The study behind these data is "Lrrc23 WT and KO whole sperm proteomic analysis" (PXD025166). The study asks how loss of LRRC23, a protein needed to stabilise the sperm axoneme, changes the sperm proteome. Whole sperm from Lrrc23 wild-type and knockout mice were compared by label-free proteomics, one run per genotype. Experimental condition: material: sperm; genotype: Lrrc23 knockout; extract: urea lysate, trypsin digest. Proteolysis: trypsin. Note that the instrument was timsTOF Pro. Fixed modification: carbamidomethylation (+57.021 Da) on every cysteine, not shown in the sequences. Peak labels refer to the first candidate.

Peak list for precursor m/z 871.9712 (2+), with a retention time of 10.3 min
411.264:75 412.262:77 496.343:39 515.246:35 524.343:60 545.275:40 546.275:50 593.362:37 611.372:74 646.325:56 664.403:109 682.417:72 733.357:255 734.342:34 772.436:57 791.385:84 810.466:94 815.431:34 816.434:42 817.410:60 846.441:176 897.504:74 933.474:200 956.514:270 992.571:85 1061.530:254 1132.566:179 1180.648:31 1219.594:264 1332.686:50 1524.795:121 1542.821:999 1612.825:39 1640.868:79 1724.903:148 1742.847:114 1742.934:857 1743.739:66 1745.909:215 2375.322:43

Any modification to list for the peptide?
The answer is no.

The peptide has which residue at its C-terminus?
The residue is arginine (R).

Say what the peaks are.
- y5, 545.275
- y6, 646.325
- y7, 733.357
- y8, 846.441
- y9, 933.474
- y10, 1061.530
- y11, 1132.566
- y12, 1219.594
- y13, 1332.686
- y15, 1542.821
- y16²⁺, 815.431
- b4, 411.264
- b5, 524.343
- b6, 611.372
- b7, 682.417
- b8, 810.466
- b9, 897.504
- y16-NH3, 1612.825
- b6-H2O, 593.362
- b7-H2O, 664.403
- b10-H2O, 992.571
- b12-H2O, 1180.648
- precursor, 1742.934

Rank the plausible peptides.
ISPLLSAQSISTGNQAR, near certain

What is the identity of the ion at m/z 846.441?
m/z: 846.441 | Ion: y8 | Description: the last 8 residues (ISTGNQAR), charge 1+

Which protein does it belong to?
Acrosin-binding protein (Acrbp, Q3V140), residues 402 to 418.

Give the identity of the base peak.
Identity of m/z 1542.821: y15 - the last 15 residues (PLLSAQSISTGNQAR), charge 1+.